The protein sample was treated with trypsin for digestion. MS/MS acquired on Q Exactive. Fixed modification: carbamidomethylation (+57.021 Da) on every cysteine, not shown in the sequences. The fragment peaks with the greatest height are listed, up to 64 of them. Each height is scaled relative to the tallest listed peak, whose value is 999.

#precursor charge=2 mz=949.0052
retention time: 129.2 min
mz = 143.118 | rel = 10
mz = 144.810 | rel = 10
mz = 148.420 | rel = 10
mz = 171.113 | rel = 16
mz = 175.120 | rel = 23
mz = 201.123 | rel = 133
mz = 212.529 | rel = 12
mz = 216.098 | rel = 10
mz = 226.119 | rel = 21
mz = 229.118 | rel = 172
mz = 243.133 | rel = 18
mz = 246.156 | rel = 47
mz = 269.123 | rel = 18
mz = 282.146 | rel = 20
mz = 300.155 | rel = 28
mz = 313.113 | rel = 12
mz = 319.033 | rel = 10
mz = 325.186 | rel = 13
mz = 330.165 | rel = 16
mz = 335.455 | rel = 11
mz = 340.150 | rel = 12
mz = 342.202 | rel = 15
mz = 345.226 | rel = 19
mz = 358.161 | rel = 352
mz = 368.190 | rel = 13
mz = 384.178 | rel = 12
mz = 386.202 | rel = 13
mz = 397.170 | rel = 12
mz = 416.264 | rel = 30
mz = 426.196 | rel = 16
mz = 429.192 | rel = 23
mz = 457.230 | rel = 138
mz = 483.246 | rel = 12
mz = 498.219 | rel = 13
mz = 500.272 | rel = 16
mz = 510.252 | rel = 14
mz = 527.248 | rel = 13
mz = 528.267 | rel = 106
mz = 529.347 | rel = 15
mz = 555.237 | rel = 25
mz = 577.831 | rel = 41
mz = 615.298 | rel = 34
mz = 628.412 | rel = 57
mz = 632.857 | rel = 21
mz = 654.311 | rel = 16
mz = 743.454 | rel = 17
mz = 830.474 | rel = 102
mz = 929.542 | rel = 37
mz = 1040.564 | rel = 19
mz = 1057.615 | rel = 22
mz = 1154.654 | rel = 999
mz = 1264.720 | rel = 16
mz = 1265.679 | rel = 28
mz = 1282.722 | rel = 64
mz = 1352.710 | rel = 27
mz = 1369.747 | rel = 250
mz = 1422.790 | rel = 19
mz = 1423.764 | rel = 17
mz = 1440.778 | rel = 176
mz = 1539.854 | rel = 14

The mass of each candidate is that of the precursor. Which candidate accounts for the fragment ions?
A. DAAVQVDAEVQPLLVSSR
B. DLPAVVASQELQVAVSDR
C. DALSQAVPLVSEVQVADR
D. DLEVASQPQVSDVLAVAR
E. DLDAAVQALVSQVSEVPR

Best fit: D
b and y ions matched: 1 for A, 2 for B, 2 for C, 19 for D and 2 for E.

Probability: 0.99
Assigned peaks: [(143.118, "internal-VA-CO"), (171.113, "internal-VA"), (175.120, "y1"), (201.123, "a2"), (216.098, "internal-SQ"), (226.119, "internal-QP"), (229.118, "b2"), (243.133, "internal-LE"), (246.156, "y2"), (282.146, "internal-EVA-H2O"), (300.155, "internal-EVA"), (325.186, "internal-PQV"), (330.165, "a3"), (340.150, "b3-H2O"), (342.202, "internal-LEV"), (345.226, "y3"), (358.161, "b3"), (386.202, "internal-VASQ"), (416.264, "y4"), (457.230, "b4"), (500.272, "a5"), (510.252, "b5-H2O"), (527.248, "internal-PQVSD"), (528.267, "b5"), (529.347, "y5"), (577.831, "y11²⁺"), (615.298, "b6"), (628.412, "y6"), (632.857, "y12-H2O²⁺"), (830.474, "y8"), (929.542, "y9"), (1040.564, "y10-NH3"), (1154.654, "y11"), (1265.679, "y12-NH3"), (1282.722, "y12"), (1352.710, "y13-NH3"), (1369.747, "y13"), (1423.764, "y14-NH3"), (1440.778, "y14"), (1539.854, "y15")]